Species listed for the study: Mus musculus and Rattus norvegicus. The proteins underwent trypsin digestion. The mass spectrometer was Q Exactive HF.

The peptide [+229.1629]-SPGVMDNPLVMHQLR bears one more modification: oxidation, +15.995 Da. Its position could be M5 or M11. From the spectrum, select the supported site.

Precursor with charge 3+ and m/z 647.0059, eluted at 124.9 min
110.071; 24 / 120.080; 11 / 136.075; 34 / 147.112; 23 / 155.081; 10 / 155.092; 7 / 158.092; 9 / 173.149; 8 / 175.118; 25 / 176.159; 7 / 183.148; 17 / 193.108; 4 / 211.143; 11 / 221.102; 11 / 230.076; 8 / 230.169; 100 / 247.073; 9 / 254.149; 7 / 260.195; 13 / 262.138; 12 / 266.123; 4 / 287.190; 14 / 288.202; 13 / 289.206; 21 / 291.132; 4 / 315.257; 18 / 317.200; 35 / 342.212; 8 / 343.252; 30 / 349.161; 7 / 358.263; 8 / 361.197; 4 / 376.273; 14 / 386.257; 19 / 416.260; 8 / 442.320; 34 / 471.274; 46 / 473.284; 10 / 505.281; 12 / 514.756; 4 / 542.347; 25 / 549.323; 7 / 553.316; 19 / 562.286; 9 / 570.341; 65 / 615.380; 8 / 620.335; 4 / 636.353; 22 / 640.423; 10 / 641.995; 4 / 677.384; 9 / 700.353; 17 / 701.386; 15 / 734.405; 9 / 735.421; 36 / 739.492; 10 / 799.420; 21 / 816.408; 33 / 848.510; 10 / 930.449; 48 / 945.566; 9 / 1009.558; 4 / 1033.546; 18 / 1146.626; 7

It sits on M11: [+229.1629]-SPGVMDNPLVM[+15.9949]HQLR. Checked against y6 at 799.420, b6 at 816.408 and b7 at 930.449: M11 fits, no fit for M5.

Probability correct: 0.99
Annotation: 110.07 imm(H); 155.08 internal PG; 158.09 y1-17; 175.12 y1; 183.15 internal PL-28; 211.14 internal PL; 230.08 internal DN; 230.17 intact tag; 247.07 internal MD; 254.15 internal PGV; 266.12 internal HQ; 288.20 y2; 289.21 a1; 317.20 b1; 386.26 a2; 416.26 y3; 471.27 b3; 473.28 y8-64(2+); 505.28 y8(2+); 542.35 a4; 553.32 y4; 570.34 b4; 636.35 y5-64; 700.35 y5; 701.39 b5; 735.42 y6-64; 799.42 y6; 816.41 b6; 848.51 y7-64; 930.45 b7; 1009.56 y8